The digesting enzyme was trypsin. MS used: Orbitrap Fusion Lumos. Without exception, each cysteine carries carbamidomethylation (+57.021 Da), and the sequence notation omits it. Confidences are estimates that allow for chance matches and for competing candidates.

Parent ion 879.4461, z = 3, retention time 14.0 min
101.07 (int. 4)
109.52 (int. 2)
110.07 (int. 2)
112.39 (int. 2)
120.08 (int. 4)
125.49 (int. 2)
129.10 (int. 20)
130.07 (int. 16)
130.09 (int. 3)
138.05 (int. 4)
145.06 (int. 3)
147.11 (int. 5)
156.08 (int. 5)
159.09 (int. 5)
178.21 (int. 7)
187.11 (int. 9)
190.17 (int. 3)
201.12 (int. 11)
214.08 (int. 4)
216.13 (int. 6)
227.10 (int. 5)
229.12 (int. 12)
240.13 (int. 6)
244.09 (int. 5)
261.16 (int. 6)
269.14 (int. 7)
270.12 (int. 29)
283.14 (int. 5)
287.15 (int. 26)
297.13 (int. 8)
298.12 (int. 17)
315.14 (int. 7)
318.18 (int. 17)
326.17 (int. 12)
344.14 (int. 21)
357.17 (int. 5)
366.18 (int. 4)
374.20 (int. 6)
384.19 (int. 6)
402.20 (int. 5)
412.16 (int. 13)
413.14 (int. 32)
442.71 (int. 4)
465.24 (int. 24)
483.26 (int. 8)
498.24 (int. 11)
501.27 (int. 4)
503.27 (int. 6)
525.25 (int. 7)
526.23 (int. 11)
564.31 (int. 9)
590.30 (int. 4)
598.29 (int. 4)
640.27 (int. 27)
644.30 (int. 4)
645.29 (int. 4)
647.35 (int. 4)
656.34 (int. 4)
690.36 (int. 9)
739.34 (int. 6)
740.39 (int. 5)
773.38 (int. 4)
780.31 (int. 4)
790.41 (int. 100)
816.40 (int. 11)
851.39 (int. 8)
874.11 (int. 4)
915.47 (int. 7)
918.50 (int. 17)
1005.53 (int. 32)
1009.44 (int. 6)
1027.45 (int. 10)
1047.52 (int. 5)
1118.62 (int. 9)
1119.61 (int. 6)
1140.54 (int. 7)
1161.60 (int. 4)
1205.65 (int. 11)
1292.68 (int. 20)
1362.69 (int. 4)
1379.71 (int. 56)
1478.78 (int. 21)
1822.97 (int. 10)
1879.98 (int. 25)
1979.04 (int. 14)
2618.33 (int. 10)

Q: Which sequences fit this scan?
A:
* QWDLDVGSGSLVSSSLSKPEVFGNK: 99%

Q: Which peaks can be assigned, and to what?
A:
101.07 → a1
120.08 → imm. F
129.10 → y1-H2O
130.09 → y1-NH3
145.06 → int GS
147.11 → y1
159.09 → imm. W
187.11 → int VS
201.12 → int SL
216.13 → int SK
227.10 → int PE
229.12 → int DL
261.16 → y2
287.15 → a2
297.13 → b2-H2O
298.12 → b2-NH3
315.14 → b2
318.18 → y3
326.17 → int PEV
344.14 → int DLD
412.16 → b3-H2O
413.14 → b3-NH3
465.24 → y4
503.27 → y9^2+
525.25 → b4-H2O
526.23 → b4-NH3
564.31 → y5
640.27 → b5-H2O
644.30 → int PEVFGN
690.36 → y13^2+
739.34 → b6-H2O
773.38 → y7-NH3
790.41 → y7
918.50 → y8
1005.53 → y9
1027.45 → b10-H2O
1047.52 → y21^2+
1118.62 → y10
1140.54 → b11-H2O
1161.60 → y23^2+
1205.65 → y11
1292.68 → y12
1362.69 → y13-NH3
1379.71 → y13
1478.78 → y14
1822.97 → y18
1879.98 → y19
1979.04 → y20

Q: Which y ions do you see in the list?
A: y1, y2, y3, y4, y5, y7, y8, y9, y10, y11, y12, y13, y14, y18, y19, y20, y21 and y23.

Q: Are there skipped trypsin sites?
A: There are none.

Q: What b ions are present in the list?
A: b2.

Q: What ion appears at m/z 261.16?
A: m/z 261.16 represents y2, namely the last 2 residues (NK), charge 1+.